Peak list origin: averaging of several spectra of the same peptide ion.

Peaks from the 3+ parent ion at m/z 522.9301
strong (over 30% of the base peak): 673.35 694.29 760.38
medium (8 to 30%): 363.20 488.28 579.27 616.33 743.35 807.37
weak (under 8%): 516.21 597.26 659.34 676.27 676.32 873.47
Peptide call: KFSSEDISGQNQVK (prob. 0.99)
Mods: none | Elemental formula: C66H107N19O25 | Monoisotopic mass: 1565.7686 Da | Share of listed intensity explained: 94% | Order not fixed by the main ion series: K1-S3, S4-E5, Q12-K14
Peaks accounted for:
m/z 363.20: b3
m/z 488.28: y4
m/z 579.27: b5
m/z 597.26: b11++
m/z 616.33: y5
m/z 673.35: y6
m/z 694.29: b6
m/z 743.35: y7-NH3
m/z 760.38: y7
m/z 807.37: b7
m/z 873.47: y8

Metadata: Species of origin: Zea mays. Which fragmentation method? CID.